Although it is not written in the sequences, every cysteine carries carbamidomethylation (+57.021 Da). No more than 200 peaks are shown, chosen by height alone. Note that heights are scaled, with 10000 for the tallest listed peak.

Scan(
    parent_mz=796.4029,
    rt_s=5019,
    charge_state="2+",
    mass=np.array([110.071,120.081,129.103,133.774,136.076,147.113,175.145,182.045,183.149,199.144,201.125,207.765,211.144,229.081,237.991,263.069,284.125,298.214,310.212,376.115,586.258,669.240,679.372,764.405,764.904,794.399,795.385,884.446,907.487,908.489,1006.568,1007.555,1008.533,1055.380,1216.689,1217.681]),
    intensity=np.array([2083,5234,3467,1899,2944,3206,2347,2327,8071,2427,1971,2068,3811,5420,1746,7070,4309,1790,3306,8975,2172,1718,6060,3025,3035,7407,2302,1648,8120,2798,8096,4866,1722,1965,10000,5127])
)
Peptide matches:
* (+42.01)-ADM(+15.99)PIVLDGGTGFLK	99%
Formula: C71H114N16O23S
Backbone bonds with an ion: 7 of 14
Source protein: Actin-related protein 2 (ASPBRDRAFT_671079, A0A1L9UPG0)
Protein positions: 2-16
Order not fixed by the main ion series: A1-D2, P4-I5, G9-L14
Ions assigned: 120.081 imm(F), 129.103 y1-18, 147.113 y1, 183.149 int. PI-28, 211.144 int. PI, 229.081 b2, 263.069 int. DM(+15.99), 310.212 int. PIV, 376.115 b3, 586.258 b5, 679.372 y7, 764.405 p-64^2, 764.904 p-64^2 iso1, 794.399 y8, 907.487 y9, 908.489 y9 iso1, 1006.568 y10, 1216.689 y12

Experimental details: The biological source of the sample is Aspergillus brasiliensis CBS 101740. Conditions of this sample: strain: CBS 101740; material: conidia; treatment: pulsed light; dose: 1.24 J/cm2. Cleavage enzyme: trypsin. Mass spectrometer used: Q Exactive HF.